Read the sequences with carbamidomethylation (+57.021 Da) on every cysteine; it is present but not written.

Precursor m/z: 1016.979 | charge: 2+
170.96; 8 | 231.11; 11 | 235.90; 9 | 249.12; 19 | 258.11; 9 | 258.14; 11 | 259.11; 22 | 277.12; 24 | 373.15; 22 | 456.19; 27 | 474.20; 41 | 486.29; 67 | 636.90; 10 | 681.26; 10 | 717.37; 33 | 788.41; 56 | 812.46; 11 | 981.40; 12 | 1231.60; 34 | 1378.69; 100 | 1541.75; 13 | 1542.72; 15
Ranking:
1) EFNTYFDNTLAGSSPIEK (prob. 0.90)
Elemental formula: C91H133N21O32
Calculated mass: 2031.9426 Da
Cleavages seen: 7 of 17
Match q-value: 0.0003
From protein: Uncharacterized protein (Fjoh_1486, A5FJV6)
Location: 618-635
Neutral mass: 2031.943 Da
Assigned peaks: 1378.69 = y13, 486.29 = y4, 788.41 = y8, 474.20 = b4-H2O, 1231.60 = y12, 717.37 = y7, 277.12 = b2, 259.11 = b2-H2O, 373.15 = b3-H2O, 249.12 = a2, 1541.75 = y14, 258.14 = y2-H2O

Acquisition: Sample from Flavobacterium johnsoniae. Recorded for this sample: strain: CJ1827 (streptomycin-resistant derivative of ATCC 17061); material: cell lysate; medium: Casitone Yeast Extract (CYE); extract: anti-GFP co-immunoprecipitation after DSSO cross-linking. Digestion: trypsin. Acquisition was done on Q Exactive Plus. Where isotope peaks gave a fragment's charge, it was converted to its singly charged m/z.